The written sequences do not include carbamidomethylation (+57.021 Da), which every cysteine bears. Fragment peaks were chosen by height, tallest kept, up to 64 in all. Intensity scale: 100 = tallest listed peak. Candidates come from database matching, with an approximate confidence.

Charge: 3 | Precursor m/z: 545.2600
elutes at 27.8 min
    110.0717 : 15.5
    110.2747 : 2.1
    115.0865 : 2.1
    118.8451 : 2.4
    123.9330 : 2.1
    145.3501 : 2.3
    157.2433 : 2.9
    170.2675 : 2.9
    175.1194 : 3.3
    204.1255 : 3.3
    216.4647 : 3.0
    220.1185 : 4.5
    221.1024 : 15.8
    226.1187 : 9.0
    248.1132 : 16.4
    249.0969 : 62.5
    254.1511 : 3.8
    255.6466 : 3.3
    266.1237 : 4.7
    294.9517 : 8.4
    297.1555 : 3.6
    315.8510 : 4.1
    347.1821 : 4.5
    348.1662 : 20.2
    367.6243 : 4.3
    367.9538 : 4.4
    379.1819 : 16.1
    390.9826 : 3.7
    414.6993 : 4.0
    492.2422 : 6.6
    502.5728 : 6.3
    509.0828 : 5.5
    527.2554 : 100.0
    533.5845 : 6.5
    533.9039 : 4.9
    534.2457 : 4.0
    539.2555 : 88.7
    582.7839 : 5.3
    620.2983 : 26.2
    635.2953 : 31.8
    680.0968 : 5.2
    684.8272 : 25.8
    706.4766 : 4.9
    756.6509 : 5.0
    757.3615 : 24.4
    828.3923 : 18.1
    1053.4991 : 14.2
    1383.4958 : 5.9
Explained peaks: 175.1194 y1, 492.2422 y4, 620.2983 y5, 757.3615 y6, 379.1819 y6(2+), 828.3923 y7, 414.6993 y7(2+), 1053.4991 y9, 527.2554 y9(2+), 635.2953 y11(2+), 684.8272 y12(2+), 502.5728 y13(3+), 266.1237 b2, 248.1132 b2-18, 249.0969 b2-17, 347.1821 b3-18, 348.1662 b3-17, 539.2555 prec-18(3+), 226.1187 int. PQ, 297.1555 int. PQA, 110.0717 immonium H
Peptide call: QHVSEPQAHQESTR, probability 0.99
Taxon: Homo sapiens
Precursor neutral mass: 1632.758 Da
Residues whose order the peaks leave open: S4-E5, P6-Q7, E11-T13

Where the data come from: Sample source (organism): Homo sapiens. MS2 fragmentation method: HCD.